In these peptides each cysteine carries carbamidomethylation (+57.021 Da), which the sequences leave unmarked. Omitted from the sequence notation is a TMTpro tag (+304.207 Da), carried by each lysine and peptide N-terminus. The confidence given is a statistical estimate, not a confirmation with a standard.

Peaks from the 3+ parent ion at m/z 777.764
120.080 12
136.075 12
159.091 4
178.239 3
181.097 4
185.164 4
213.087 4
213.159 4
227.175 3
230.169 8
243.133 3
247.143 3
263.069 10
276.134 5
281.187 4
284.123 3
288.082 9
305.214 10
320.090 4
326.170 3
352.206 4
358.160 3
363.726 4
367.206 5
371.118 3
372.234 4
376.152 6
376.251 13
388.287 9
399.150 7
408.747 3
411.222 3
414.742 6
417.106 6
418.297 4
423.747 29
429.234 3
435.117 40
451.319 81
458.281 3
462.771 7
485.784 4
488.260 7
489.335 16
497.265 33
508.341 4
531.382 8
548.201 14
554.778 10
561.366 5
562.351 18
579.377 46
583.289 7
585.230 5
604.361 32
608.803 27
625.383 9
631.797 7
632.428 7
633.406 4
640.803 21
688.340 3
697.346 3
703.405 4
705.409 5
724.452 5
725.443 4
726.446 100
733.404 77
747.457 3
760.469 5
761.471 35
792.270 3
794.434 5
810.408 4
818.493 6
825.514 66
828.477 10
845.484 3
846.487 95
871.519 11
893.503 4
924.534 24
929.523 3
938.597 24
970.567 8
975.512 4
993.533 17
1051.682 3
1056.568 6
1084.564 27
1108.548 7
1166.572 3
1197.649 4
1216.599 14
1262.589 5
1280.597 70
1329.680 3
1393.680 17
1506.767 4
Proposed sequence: ALDELM[+15.9949]DGDIIVFQK
Certainty: 99%
Chemical formula: C92[13C]14H173N19[15N]4O32S
Calculated mass: 2330.2689 Da
Cleavages seen: 12 of 14
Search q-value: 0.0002
Protein match: Ubiquitin carboxyl-terminal hydrolase 7 (USP7, Q93009)
Species: Homo sapiens
Residues whose order the peaks leave open: M6-D7, G8-D9
Ion assignments: imm(F) (120.080); int IV-CO (185.164); int IV (213.159); int II (227.175); int EL (243.133); int VF (247.143); int M[+15.9949]D (263.069); int FQ (276.134); int DGD (288.082); cleaved tag (305.214); int M[+15.9949]DG (320.090); int LDE (358.160); y(3)(2+) (363.726); int LM[+15.9949]D (376.152); b(1) (376.251); int M[+15.9949]DGD (435.117); y(1) (451.319); b(2) (489.335); y(2)-H2O (561.366); y(2)-NH3 (562.351); y(2) (579.377); b(3) (604.361); a(4) (705.409); y(3) (726.446); b(4) (733.404); a(5) (818.493); y(4) (825.514); b(5)-H2O (828.477); b(5) (846.487); b(6)-CH4SO (929.523); y(5) (938.597); b(6)-H2O (975.512); y(6) (1051.682); b(7) (1108.548); b(9)-CH4SO (1216.599); b(9)-H2O (1262.589); b(9) (1280.597); b(10)-CH4SO (1329.680); b(10) (1393.680); b(11) (1506.767)

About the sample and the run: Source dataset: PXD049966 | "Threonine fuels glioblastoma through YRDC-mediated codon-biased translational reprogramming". The analysed material came from Homo sapiens. Sample details: strain: GSC456; material: glioblastoma stem cells; health: glioblastoma; fraction: 04. Proteolytic enzyme: trypsin. MS2 spectra: HCD, acquired on Orbitrap Fusion Lumos.